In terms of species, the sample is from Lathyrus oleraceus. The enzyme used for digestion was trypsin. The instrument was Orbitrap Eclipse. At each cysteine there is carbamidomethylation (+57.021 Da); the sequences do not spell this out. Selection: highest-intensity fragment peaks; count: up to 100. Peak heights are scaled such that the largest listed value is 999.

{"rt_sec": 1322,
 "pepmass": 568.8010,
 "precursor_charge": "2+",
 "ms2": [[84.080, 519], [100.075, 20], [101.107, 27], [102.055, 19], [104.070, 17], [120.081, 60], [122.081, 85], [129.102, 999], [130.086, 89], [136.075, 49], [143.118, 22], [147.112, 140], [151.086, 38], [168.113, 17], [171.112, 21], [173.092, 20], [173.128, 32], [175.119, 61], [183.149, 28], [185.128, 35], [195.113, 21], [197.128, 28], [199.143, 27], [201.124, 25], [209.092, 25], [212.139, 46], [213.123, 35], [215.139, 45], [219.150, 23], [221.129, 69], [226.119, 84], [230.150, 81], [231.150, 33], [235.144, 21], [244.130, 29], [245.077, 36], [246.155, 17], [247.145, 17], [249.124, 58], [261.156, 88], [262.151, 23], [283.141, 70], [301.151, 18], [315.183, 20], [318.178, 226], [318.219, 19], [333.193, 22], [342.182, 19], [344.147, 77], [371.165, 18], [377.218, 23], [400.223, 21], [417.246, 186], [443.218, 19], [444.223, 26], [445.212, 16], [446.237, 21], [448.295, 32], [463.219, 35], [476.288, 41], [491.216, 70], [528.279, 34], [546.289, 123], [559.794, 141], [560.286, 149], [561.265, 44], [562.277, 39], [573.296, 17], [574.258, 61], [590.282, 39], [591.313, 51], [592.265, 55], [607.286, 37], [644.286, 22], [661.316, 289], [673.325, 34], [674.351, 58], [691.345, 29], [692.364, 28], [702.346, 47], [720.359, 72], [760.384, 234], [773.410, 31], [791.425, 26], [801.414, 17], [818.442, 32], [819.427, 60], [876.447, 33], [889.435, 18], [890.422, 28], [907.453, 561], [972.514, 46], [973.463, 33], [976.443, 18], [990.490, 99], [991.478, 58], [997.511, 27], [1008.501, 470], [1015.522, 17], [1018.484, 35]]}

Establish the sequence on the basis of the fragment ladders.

The 2+ precursor ion, m/z 568.8010, has neutral mass 1135.587 Da.

y-ion series, C-terminus onward, starting at 19.018 (water plus a proton):
y1 147.112: +128.094 = K
y2 261.156: +114.044 = N
y3 318.178: +57.022 = G
y4 417.246: +99.068 = V
y5 546.289: +129.043 = E
y6 661.316: +115.027 = D
y7 760.384: +99.068 = V
y8 907.453: +147.069 = F
y9 1008.501: +101.048 = T
Mass difference, last y ion to MH+: 128.09 = K

From a start of one proton (1.007), the b ions read from the N-terminal end:
b2 230.150: +229.143 = perhaps K + T (order unknown)
b3 377.218: +147.068 = F
b4 476.288: +99.070 = V
b5 591.313: +115.025 = D
b6 720.359: +129.046 = E
b7 819.427: +99.068 = V
b8 876.447: +57.020 = G
b9 990.490: +114.043 = N
The whole peptide (MH+ - H2O) lies 128.09 above the last b ion, matching K

Peptide matched to the spectrum: KTFVDEVGNK, computed mass 1135.587 Da.

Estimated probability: 99%
Assigned peaks: 84.080 K-NH3 immonium; 101.107 a1; 102.055 E immonium; 120.081 F immonium; 129.102 y1-H2O; 130.086 y1-NH3; 147.112 y1; 212.139 b2-H2O; 213.123 b2-NH3; 219.150 int. FV-CO; 221.129 int. TF-CO; 230.150 b2; 244.130 y2-NH3; 245.077 int. DE; 247.145 int. FV; 249.124 int. TF; 261.156 y2; 301.151 y3-NH3; 318.178 y3; 344.147 int. VDE; 377.218 b3; 400.223 y4-NH3; 417.246 y4; 448.295 a4; 463.219 int. TFVD; 476.288 b4; 491.216 int. FVDE; 528.279 y5-H2O; 546.289 y5; 559.794 parent-H2O²⁺; 560.286 parent-NH3²⁺; 591.313 b5; 644.286 y6-NH3; 661.316 y6; 692.364 a6; 702.346 b6-H2O; 720.359 b6; 760.384 y7; 791.425 a7; 801.414 b7-H2O; 819.427 b7; 876.447 b8; 889.435 y8-H2O; 890.422 y8-NH3; 907.453 y8; 973.463 b9-NH3; 990.490 b9; 991.478 y9-NH3; 1008.501 y9